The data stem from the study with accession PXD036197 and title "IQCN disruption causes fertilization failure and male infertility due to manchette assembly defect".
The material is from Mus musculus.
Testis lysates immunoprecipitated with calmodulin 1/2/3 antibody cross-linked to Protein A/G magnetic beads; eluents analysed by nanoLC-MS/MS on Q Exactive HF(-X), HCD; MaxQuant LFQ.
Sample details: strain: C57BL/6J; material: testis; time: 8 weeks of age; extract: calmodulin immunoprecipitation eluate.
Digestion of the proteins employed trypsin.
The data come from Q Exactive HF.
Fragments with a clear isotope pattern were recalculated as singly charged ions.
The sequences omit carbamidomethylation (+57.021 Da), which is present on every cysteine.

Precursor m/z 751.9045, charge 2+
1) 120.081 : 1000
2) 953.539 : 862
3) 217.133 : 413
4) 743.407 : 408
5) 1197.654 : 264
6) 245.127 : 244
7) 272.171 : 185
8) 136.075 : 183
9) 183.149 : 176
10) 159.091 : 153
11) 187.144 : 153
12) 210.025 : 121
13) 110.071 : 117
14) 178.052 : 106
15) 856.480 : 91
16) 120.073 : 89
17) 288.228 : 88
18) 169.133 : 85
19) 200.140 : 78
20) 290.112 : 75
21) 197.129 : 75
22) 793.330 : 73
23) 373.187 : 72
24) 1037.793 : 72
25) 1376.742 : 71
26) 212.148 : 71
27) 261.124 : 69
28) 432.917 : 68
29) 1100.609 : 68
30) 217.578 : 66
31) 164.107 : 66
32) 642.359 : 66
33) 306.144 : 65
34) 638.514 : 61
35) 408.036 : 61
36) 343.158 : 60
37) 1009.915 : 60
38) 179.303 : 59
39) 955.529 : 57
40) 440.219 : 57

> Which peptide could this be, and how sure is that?
SAFPFPITLQEPR - 0.99

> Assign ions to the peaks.
272.17 y2, 642.36 y5, 743.41 y6, 856.48 y7, 953.54 y8, 1100.61 y9, 1197.65 y10, 306.14 b3, 217.13 internal FP-CO, 245.13 internal FP, 120.08 F immonium

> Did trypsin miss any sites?
No, none.

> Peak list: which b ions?
b3.

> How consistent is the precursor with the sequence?
The m/z calculates to 751.9037, so the error is +1.0 ppm.

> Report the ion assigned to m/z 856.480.
m/z 856.480: y7, the last 7 residues (ITLQEPR), charge 1+.